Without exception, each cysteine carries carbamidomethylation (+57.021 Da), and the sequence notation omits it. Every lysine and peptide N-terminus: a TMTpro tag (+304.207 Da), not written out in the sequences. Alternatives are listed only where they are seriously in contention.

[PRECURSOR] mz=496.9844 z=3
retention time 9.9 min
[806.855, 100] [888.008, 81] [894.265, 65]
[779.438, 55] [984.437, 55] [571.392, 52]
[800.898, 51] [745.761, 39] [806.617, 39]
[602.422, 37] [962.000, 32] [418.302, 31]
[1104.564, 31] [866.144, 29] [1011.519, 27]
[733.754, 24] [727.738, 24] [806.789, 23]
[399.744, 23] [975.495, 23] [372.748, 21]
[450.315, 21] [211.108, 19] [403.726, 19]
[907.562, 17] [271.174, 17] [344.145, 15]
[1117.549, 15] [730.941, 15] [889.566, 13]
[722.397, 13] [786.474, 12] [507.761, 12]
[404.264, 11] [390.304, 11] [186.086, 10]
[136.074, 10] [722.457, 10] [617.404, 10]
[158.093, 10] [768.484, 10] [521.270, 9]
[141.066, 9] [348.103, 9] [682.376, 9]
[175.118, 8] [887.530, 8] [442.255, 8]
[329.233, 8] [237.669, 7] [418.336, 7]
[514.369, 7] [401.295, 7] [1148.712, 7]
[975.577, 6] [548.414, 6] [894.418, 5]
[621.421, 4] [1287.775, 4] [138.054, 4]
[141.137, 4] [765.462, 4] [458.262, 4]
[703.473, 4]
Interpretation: IIATSQGLLIR 0.99
PTMs: only the fixed ones | Theoretical neutral mass: 1487.9360 Da | Mass error: -3.1 ppm | Bonds covered: 6 of 10 | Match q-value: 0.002 | Source protein: Semaphorin-3C (SEMA3C, Q99985) | Location: 621-631 | Residues the ladder does not order: I2-A3, S5-Q6
Peak assignments: 571.392 y5 | 602.422 b3 | 418.302 b1 | 271.174 y2-NH3 | 786.474 y7 | 390.304 a1 | 158.093 y1-NH3 | 768.484 y7-H2O | 175.118 y1 | 887.530 y8 | 514.369 y4 | 975.577 b7 | 703.473 b4

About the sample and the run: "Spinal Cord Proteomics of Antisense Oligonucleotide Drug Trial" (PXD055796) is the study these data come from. The sample was sourced from Homo sapiens. Conditions of this sample: run type: fraction series; material: spinal cord tissue; extract: high-pH reversed-phase peptide fraction; fraction: 28. Protease: trypsin. These are HCD spectra acquired on Orbitrap Astral.